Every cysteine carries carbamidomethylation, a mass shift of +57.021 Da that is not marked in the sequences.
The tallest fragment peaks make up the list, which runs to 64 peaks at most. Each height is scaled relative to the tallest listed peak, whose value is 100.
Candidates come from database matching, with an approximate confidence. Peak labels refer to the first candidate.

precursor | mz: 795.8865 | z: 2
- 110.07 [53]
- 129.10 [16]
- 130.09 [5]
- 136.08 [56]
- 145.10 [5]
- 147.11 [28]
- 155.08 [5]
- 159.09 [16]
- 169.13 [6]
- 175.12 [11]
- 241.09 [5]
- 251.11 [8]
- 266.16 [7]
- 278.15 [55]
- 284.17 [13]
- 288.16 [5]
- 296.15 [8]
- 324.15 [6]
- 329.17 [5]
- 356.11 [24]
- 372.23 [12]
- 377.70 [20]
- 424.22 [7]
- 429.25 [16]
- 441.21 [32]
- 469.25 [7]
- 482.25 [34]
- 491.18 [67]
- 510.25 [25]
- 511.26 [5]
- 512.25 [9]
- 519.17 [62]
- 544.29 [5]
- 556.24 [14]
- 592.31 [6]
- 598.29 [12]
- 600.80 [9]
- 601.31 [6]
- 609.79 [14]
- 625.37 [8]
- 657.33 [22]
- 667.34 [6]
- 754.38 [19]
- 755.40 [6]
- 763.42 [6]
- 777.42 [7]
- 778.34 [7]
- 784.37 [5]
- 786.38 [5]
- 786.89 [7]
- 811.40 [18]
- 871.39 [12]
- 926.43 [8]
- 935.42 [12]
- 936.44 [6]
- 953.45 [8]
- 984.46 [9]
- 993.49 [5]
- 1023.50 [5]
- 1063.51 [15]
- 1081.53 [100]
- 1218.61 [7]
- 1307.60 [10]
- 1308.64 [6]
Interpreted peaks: y1 147.11 | y2 284.17 | y4 469.25 | y5 598.29 | y8 871.39 | y9 984.46 | y10 1081.53 | y11²⁺ 609.79 | b4 510.25 | b9 993.49 | b12 1307.60 | y1-H2O 129.10 | y1-NH3 130.09 | y2-H2O 266.16 | y10-H2O 1063.51 | y11-H2O²⁺ 600.80 | a4 482.25 | parent-H2O²⁺ 786.89 | immonium H 110.07 | immonium W 159.09
Proposed sequence: VSWHPLSADEGQHK
Probability correct: 99%
Chemical formula: C70H103N21O22
Monoisotopic mass: 1589.7587 Da
Precursor mass error: -0.1 ppm
Share of listed intensity explained: 39%
Bonds covered: 8 of 13
Protein match: Collagen alpha-1(XIV) chain (COL14A1, E1BA17)
Position in protein: 650-663
Residues whose order the peaks leave open: V1-W3, S7-D9, G11-Q12

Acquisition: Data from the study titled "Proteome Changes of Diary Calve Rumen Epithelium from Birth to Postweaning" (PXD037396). Sample: Bos taurus. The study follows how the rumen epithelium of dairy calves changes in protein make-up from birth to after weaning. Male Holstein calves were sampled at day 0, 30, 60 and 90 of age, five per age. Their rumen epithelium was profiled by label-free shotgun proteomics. The sample: strain: Holstein; material: rumen epithelium. Digestion enzyme: trypsin. Measured on Q Exactive HF (HCD).